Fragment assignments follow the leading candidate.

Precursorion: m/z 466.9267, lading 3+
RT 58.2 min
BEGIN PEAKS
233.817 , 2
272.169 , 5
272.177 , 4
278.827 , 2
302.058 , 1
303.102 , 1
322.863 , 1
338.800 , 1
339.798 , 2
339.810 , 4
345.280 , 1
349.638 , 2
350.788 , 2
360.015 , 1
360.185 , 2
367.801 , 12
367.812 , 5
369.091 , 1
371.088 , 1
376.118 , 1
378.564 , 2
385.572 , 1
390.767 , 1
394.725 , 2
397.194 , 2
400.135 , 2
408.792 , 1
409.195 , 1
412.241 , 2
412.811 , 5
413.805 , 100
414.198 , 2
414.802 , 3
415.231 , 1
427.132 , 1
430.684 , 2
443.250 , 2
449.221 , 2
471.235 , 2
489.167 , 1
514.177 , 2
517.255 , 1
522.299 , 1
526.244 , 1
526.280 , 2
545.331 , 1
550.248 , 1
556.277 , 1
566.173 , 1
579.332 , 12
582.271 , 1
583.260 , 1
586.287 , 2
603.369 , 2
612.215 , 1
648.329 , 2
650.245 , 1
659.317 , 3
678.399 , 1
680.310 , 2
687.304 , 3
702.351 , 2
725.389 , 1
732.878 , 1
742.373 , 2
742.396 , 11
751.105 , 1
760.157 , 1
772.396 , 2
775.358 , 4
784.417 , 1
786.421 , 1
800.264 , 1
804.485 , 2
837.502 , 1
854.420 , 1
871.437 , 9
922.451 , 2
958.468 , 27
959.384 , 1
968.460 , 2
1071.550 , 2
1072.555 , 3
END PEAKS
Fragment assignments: 272.169 [y2]; 579.332 [y5]; 742.396 [y6]; 871.437 [y7]; 958.468 [y8]; 1071.550 [y9]; 449.221 [y4-NH3]; 443.250 [internal LISE]; 471.235 [internal YLGH]; 1072.555 [y9 13C]
Top candidate: ITLISEYLGHPR, probability 0.99
Molecular formula: C64H103N17O18
Monoisotopic mass: 1397.7667 Da
Mass error: -6.0 ppm
Matched intensity: 24%
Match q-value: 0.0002
Protein match: Low-density lipoprotein receptor-related protein 2 (LRP2, F1N6H1)
Taxon: Bos taurus
Stretches of unproven order: I1-L3, L8-H10, P11-R12

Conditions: Taxonomy: Bos taurus. Recorded for this sample: strain: Holstein (donor dams); material: pooled embryos; setting: developed in vivo; time: blastocyst. For digestion, trypsin was used. The mass spectrometer used for acquisition was timsTOF Pro.